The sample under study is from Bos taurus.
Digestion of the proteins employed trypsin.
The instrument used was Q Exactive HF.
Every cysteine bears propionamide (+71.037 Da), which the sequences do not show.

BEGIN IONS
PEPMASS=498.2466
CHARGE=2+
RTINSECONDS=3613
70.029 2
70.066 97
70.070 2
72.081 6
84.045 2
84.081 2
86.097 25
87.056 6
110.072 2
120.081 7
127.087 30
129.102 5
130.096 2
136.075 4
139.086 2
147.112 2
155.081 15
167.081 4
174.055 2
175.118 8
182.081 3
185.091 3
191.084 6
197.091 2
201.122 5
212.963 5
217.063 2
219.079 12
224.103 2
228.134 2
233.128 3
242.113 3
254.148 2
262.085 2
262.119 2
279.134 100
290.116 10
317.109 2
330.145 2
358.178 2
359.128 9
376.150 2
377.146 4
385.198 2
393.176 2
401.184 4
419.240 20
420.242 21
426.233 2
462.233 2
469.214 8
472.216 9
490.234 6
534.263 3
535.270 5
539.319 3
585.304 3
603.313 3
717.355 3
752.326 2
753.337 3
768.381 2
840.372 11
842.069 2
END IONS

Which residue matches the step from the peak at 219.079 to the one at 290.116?
Observed difference: 71.037. Matching residue: alanine (A). Residue mass: 71.037.

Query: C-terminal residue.
Tyrosine, symbol Y.

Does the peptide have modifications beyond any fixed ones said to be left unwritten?
Yes; oxidation on M1.

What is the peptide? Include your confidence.
M[+15.9949]AASLLNPY [firm]

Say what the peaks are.
70.066 imm P
86.097 imm L/I
87.056 imm N
136.075 imm Y
155.081 b2-CH4SO
182.081 y1
191.084 a2
201.122 SL internal
219.079 b2
228.134 LN internal
262.119 a3
279.134 y2
290.116 b3
376.150 y3-NH3
377.146 b4
393.176 y3
426.233 b5-CH4SO
462.233 a5
472.216 b5-H2O
490.234 b5
539.319 b6-CH4SO
585.304 b6-H2O
603.313 b6
717.355 b7